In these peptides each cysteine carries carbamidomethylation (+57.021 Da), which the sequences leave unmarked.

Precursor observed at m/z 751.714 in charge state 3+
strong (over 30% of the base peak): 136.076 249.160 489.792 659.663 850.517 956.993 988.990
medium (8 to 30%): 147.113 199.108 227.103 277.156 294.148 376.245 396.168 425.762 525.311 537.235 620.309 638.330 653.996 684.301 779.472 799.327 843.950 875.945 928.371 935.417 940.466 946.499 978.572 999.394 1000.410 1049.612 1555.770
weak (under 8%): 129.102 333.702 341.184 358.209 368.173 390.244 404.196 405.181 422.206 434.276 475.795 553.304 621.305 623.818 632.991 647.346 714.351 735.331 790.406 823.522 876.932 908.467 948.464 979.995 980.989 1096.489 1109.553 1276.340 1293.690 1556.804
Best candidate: LYPEGLRLLAQAEDFDQM[Oxidation]K (prob. 0.99)
Modifications: oxidation on M18 | Chemical formula: C100H157N25O32S | Share of listed intensity explained: 62% | Protein's organism: Homo sapiens | Measured neutral mass: 2252.120 Da
Peak annotations:
y1: 147.113
y2: 294.148
y3: 422.206
y4: 537.235
y5: 684.301
y6: 799.327
y7: 928.371
y15++: 875.945
y16++: 940.466
y17++: 988.990
y17+++: 659.663
b2: 277.156
y1-H2O: 129.102
y3-CH4SO: 358.209
y3-H2O: 404.196
y3-NH3: 405.181
y6-CH4SO: 735.331
y8-CH4SO: 935.417
y15-CH4SO++: 843.950
y16-CH4SO++: 908.467
y17-CH4SO++: 956.993
y17-H2O++: 979.995
a2: 249.160
int PE-CO: 199.108
int PE: 227.103
Imm-Y: 136.076

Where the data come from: This one is from Homo sapiens. Proteins were cut into peptides with trypsin. Fragmented using HCD.